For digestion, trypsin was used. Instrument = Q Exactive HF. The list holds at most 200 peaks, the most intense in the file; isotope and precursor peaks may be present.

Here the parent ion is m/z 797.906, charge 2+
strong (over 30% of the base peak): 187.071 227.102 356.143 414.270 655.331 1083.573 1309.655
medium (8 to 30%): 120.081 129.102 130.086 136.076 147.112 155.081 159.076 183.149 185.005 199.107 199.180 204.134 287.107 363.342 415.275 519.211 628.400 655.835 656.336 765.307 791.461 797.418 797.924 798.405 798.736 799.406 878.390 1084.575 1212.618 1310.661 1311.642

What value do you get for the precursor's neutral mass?
Taking the proton mass 1.00728 off the m/z and then multiplying by 2 gives 1593.797 Da.

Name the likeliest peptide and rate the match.
GEVPEEYYTIPLGK
Estimated probability: 99%

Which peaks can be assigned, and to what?
129.102 [y1-18]; 130.086 [y1-17]; 136.076 [immonium Y]; 147.112 [y1]; 159.076 [a2]; 187.071 [b2]; 199.107 [internal PE-28]; 204.134 [y2]; 227.102 [internal PE]; 356.143 [internal PEE]; 414.270 [y4]; 415.275 [y4 13C]; 628.400 [y6]; 655.331 [y11(2+)]; 655.835 [y11(2+) 13C]; 656.336 [y11(2+) 13C2]; 791.461 [y7]; 1083.573 [y9]; 1084.575 [y9 13C]; 1212.618 [y10]; 1309.655 [y11]; 1310.661 [y11 13C]

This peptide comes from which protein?
Acetoin dehydrogenase E1 component TPP-dependent subunit beta (BATR1942_01645, A0ABM5LTX2), residues 194 to 207.